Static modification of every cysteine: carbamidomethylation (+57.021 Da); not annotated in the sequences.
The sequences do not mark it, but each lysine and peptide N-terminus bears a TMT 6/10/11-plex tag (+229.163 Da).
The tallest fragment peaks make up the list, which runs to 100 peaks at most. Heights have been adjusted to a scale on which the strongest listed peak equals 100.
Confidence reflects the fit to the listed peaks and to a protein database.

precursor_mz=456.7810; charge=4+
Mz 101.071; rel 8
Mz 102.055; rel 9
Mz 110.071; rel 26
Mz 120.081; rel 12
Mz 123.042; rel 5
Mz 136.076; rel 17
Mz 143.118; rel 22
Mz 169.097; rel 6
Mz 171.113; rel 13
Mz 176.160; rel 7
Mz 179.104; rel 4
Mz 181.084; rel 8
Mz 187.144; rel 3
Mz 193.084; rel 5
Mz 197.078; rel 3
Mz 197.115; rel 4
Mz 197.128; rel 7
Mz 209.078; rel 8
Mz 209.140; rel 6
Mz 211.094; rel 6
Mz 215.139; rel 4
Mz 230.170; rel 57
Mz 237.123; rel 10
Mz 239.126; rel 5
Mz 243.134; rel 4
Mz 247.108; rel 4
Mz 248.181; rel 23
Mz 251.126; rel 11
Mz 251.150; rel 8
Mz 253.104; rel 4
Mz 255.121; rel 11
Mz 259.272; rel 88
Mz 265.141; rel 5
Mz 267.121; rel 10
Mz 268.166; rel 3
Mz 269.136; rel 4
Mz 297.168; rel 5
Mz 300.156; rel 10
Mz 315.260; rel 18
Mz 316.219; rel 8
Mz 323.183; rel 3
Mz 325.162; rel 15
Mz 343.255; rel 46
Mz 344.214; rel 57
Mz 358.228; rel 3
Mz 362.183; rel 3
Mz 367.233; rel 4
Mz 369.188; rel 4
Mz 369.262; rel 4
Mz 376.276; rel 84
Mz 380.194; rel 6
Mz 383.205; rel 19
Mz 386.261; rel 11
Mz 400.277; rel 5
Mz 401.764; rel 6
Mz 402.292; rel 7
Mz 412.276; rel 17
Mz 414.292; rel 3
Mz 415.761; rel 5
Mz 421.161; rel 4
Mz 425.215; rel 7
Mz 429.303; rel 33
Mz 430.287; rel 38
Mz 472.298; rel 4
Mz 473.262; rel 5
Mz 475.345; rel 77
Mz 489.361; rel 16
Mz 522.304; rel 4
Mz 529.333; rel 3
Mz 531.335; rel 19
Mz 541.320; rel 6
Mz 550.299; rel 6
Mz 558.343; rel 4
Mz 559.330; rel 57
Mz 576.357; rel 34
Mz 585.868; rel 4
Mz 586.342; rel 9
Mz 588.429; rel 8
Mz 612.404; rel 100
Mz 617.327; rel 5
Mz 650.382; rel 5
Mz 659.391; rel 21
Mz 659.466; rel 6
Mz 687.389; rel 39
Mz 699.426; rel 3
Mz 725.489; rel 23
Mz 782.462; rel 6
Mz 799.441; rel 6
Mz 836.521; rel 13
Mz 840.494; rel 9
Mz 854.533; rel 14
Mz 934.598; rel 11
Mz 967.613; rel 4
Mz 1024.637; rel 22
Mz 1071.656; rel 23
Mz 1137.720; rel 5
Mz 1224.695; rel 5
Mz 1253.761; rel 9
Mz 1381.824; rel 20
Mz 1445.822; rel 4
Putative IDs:
#1 LSEQLGIELHVK - confident, 99%
Theoretical neutral mass: 1823.0922 Da
Explained intensity: 54%
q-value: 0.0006
Source protein: Threonine synthase (thrC, P04990)
Location: 37-48
Protein's organism: Bacillus subtilis
Observed mass: 1823.095 Da
Annotation: y3 612.404, y1 376.276, y2 475.345, intact tag 230.170, b3 559.330, b1 343.255, b4 687.389, b2 430.287, immonium H 110.071, y4 725.489, y7 1024.637, LG-CO internal 143.118, a4 659.391, a3 531.335, a1 315.260, b2-H2O 412.276, y5 854.533, LG internal 171.113, y5-H2O 836.521, GIE internal 300.156, immonium E 102.055, LH internal 251.150, immonium Q 101.071, a2 402.292, ELH internal 380.194, b5-H2O 782.462, b3-H2O 541.320, y8 1137.720, IE-CO internal 215.139, IE internal 243.134, y6 967.613, ELH-H2O internal 362.183

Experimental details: The sample is from Bacillus subtilis PY79. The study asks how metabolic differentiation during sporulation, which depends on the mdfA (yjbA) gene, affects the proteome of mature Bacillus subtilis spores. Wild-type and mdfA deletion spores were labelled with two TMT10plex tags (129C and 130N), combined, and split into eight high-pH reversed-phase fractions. The sample: strain: PY79; material: mature spores; extract: high pH reversed-phase peptide fraction; fraction: 5. Protein cleavage by trypsin. Recorded on Orbitrap Fusion.